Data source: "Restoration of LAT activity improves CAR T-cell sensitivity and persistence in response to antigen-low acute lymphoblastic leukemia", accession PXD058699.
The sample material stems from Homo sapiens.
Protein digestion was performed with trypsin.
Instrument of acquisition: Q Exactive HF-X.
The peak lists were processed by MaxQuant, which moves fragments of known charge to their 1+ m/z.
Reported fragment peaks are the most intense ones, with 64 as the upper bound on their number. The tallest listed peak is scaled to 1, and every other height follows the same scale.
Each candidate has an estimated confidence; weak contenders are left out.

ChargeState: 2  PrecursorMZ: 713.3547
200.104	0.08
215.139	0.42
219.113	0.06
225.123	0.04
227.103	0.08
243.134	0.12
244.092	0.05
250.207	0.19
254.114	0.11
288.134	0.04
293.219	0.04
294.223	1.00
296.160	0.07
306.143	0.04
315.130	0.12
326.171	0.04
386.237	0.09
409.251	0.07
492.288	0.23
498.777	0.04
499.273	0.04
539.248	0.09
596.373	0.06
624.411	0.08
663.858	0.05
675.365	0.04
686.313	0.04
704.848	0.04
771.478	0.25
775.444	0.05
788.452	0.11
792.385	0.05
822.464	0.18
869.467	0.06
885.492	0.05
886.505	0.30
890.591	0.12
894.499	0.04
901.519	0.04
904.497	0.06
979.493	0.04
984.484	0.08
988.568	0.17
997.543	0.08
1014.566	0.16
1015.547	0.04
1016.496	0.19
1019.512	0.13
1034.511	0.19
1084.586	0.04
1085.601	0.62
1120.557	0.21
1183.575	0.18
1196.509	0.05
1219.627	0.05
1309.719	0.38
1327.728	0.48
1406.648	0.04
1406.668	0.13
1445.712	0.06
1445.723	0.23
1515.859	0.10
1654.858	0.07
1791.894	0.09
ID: EIAQDFK[Label:2H(4)]T[Phospho]DLR[Label:13C(6)]
Chance of being right: 0.99
PTMs: a SILAC label on K7, phosphorylation on T8 and a heavy SILAC label on R11; Calculated monoisotopic mass: 1424.6946 Da; Mass error: +0.2 ppm; Cleavages seen: 4 of 10; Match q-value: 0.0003; Order taken from the database: E1-I2, A3-Q4, D5-T8, L10-R11
Matched peaks:
294.223 y2
409.251 y3
984.484 y7
1183.575 y9
243.134 b2
492.288 y4-H3PO4
624.411 y5-H3PO4
771.478 y6-H3PO4
386.237 y6-H3PO4²⁺
886.505 y7-H3PO4
1014.566 y8-H3PO4
1085.601 y9-H3PO4
225.123 b2-H2O
296.160 b3-H2O
539.248 b5-H2O
686.313 b6-H2O
1034.511 b9-H3PO4
215.139 a2
704.848 prec-NH3²⁺
200.104 int AQ
244.092 int QD
315.130 int AQD